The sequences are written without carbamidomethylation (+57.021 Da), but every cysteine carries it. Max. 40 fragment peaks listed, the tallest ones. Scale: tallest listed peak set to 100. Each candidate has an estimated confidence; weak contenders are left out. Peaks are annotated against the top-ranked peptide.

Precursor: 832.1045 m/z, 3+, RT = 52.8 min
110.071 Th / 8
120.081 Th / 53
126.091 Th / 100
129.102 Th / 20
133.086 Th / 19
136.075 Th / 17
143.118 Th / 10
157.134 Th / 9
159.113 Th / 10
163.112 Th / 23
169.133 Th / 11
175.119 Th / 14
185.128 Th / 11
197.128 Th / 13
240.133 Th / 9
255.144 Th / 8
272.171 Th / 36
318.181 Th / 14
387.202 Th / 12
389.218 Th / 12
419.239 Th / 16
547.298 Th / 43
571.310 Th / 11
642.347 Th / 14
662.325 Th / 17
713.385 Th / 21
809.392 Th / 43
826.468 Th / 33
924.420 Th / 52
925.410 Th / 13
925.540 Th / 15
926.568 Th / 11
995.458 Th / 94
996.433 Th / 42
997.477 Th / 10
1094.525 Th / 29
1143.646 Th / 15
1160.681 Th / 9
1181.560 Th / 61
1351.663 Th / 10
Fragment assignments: y1 +R = 175.119, y2 +P = 272.171, y3 +F = 419.239, y4 +Q = 547.298, y5 +D = 662.325, y6 +F = 809.392, y7 +D = 924.420, y8 +A = 995.458, y9 +V = 1094.525, y10 +S = 1181.560, y11 +K[+42.0106] = 1351.663, b5 = 571.310, b6 +A = 642.347, b7 +A = 713.385, b8 +L = 826.468, b9 +V = 925.540, b11 +AF = 1143.646, y2-NH3 = 255.144, internal LA-CO = 157.134, internal LA = 185.128, internal FK[+42.0106] = 318.181, internal AFK[+42.0106] = 389.218, F immonium = 120.081, K(ac)-NH3 immonium = 126.091, K(ac) immonium = 143.118
Candidate sequences:
* AKEELAALVAFK[+42.0106]SVADFDQFPR - 0.99
Calculated monoisotopic mass: 2493.2904 Da; Precursor mass error: +0.5 ppm; Matched intensity: 76%; Cleavages seen: 16 of 21; Source protein: Peptidase (SCO1074, Q9K425); Taxon: Streptomyces coelicolor; Precursor neutral mass: 2493.292 Da; Order not shown by the fragments: A1-L5, A10-F11

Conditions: Origin (species): Streptomyces coelicolor. Recorded for this sample: strain: M145; material: mycelium cells; medium: TSB with 50 mM glucose; time: log phase, 2 days. Digestion of the proteins employed trypsin. Tandem mass spectra were obtained on Q Exactive HF-X by means of HCD fragmentation.